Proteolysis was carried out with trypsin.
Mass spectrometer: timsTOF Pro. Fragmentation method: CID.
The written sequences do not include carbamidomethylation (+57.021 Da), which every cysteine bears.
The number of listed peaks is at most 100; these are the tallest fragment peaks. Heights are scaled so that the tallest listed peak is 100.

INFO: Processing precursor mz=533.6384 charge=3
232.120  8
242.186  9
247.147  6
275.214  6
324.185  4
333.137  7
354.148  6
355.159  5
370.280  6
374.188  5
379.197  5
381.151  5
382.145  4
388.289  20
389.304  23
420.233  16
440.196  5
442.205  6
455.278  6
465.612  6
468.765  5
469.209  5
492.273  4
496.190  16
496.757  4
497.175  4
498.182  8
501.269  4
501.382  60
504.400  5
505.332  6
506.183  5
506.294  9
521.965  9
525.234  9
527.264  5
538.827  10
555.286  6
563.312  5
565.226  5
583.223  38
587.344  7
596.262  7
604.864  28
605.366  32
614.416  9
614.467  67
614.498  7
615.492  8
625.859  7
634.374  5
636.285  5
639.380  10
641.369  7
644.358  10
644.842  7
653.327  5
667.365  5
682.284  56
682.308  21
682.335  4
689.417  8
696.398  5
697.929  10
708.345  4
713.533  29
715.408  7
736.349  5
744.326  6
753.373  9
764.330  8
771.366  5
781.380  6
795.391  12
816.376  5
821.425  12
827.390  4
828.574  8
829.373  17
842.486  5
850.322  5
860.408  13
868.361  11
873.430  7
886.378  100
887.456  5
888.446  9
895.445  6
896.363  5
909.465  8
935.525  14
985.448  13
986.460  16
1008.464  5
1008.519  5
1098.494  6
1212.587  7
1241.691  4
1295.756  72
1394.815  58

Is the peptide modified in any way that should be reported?
Negative.

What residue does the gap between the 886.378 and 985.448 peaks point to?
The difference is 99.070, which corresponds to valine (V), residue mass 99.068.

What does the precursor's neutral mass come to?
1597.893 Da = 3 × (m/z − 1.00728).

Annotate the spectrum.
y(2): 275.21
int(SHE): 354.15
y(12)+++: 465.61
y(4): 501.38
y(10)++: 604.86
y(10)++ isotope: 605.37
y(5): 614.47
y(6): 713.53
y(7): 828.57
b(8)-H2O: 868.36
b(8): 886.38
b(9): 985.45
y(11): 1295.76
y(12): 1394.82

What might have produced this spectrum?
GFVSHENDVILLKK
Conf.: confident, 99%
Also possible: none